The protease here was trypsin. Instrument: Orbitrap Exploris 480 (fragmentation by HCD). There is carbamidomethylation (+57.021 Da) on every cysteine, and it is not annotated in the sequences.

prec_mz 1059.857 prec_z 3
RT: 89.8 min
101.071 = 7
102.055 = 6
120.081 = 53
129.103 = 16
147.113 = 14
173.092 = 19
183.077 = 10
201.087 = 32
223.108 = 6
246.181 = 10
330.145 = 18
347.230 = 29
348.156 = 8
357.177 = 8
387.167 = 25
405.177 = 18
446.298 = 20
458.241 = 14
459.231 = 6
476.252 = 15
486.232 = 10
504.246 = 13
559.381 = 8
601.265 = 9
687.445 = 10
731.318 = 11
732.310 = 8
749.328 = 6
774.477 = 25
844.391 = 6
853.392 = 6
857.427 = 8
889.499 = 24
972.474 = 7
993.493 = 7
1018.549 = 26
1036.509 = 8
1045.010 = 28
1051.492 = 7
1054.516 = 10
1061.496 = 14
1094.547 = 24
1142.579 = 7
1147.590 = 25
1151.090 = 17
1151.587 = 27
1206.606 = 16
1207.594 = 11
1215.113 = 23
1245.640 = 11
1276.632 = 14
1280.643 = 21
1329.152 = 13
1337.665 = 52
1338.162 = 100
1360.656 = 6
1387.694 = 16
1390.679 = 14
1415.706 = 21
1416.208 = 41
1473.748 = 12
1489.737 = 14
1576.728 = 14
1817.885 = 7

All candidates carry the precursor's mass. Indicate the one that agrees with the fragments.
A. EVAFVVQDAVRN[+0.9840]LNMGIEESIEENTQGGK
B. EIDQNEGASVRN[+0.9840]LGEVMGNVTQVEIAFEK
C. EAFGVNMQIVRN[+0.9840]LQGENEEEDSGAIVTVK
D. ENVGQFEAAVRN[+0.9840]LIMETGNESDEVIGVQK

EAFGVNMQIVRN[+0.9840]LQGENEEEDSGAIVTVK, labeled C.

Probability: 95%
Assigned peaks: 101.071: imm Q; 102.055: a1; 120.081: imm F; 129.103: y1-H2O; 147.113: y1; 173.092: a2; 183.077: b2-H2O; 201.087: b2; 246.181: y2; 330.145: b3-H2O; 347.230: y3; 348.156: b3; 357.177: internal-N[+0.9840]LQ; 387.167: b4-H2O; 405.177: b4; 446.298: y4; 476.252: a5; 486.232: b5-H2O; 504.246: b5; 559.381: y5; 601.265: b6-NH3; 687.445: y7; 731.318: b7-H2O; 732.310: b7-NH3; 749.328: b7; 774.477: y8; 844.391: y16-NH3++; 889.499: y9; 972.474: b9-H2O; 1018.549: y10; 1036.509: y19-NH3++; 1045.010: y19++; 1094.547: y20++; 1142.579: y21-NH3++; 1147.590: y11; 1151.090: y21++; 1151.587: y21++ iso1; 1206.606: y22-NH3++; 1215.113: y22++; 1245.640: b11; 1276.632: y12; 1280.643: y23++; 1329.152: y24-NH3++; 1337.665: y24++; 1338.162: y24++ iso1; 1360.656: b12; 1390.679: y13; 1415.706: y26++; 1416.208: y26++ iso1; 1473.748: b13; 1576.728: y15; 1817.885: y17